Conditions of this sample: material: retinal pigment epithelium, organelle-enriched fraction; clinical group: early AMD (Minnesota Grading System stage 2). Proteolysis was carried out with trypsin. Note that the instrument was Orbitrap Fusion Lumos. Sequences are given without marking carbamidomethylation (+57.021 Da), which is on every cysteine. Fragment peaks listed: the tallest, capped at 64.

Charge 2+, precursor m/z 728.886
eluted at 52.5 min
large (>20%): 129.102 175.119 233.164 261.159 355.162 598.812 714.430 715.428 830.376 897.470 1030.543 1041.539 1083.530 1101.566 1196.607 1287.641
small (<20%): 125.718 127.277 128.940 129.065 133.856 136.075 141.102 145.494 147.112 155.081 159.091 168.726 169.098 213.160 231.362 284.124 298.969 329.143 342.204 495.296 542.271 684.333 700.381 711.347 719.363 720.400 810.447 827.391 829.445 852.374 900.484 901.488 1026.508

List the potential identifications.
FLLGESSVEYGKK (confident, 99%)

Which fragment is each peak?
y1-H2O = 129.102 | imm. Y = 136.075 | y1 = 147.112 | a2 = 233.164 | b2 = 261.159 | y4 = 495.296 | y10++ = 542.271 | y11++ = 598.812 | y7 = 810.447 | y8 = 897.470 | y9 = 1026.508 | y10 = 1083.530 | y11 = 1196.607

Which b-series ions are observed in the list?
b2.

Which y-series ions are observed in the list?
y1, y4, y7, y8, y9, y10 and y11.

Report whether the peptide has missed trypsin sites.
The enzyme failed to cut after K12, giving a count of 1.